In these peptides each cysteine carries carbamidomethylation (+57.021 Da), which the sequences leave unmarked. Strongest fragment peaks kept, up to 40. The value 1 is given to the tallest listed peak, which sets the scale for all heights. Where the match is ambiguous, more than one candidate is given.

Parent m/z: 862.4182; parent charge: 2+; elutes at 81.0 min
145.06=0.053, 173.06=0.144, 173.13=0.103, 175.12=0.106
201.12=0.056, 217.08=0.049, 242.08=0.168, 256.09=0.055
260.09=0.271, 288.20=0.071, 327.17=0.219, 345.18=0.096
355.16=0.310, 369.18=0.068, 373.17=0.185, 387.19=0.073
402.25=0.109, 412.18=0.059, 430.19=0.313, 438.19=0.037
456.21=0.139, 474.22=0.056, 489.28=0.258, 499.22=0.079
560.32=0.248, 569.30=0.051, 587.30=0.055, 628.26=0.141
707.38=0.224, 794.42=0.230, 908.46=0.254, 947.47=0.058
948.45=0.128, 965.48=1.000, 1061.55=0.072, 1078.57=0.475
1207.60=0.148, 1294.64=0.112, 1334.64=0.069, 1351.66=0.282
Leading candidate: [Carbamyl]-ESIGSELGNSFASNIR (0.99)
Molecular formula: C71H114N22O28 | Calculated mass: 1722.8173 Da | Precursor mass error: +2.6 ppm | Backbone bonds with an ion: 15 of 15 | Protein's organism: Homo sapiens
Labelled peaks:
145.06=0.053 a1, 173.06=0.144 b1, 173.13=0.103 internal SI-CO, 175.12=0.106 y1
201.12=0.056 internal SI, 217.08=0.049 internal SE, 242.08=0.168 b2-H2O, 256.09=0.055 unknown
260.09=0.271 b2, 288.20=0.071 y2, 327.17=0.219 unknown, 345.18=0.096 a3
355.16=0.310 b3-H2O, 369.18=0.068 unknown, 373.17=0.185 b3, 387.19=0.073 internal IGSE
402.25=0.109 y3, 412.18=0.059 b4-H2O, 430.19=0.313 b4, 438.19=0.037 unknown
456.21=0.139 unknown, 474.22=0.056 unknown, 489.28=0.258 y4, 499.22=0.079 b5-H2O
560.32=0.248 y5, 569.30=0.051 unknown, 587.30=0.055 unknown, 628.26=0.141 b6-H2O
707.38=0.224 y6, 794.42=0.230 y7, 908.46=0.254 y8, 947.47=0.058 y9-H2O
948.45=0.128 y9-NH3, 965.48=1.000 y9, 1061.55=0.072 y10-NH3, 1078.57=0.475 y10
1207.60=0.148 y11, 1294.64=0.112 y12, 1334.64=0.069 y13-NH3, 1351.66=0.282 y13

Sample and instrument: This one is from Homo sapiens. The proteins underwent trypsin digestion. Peptide fragmentation: HCD.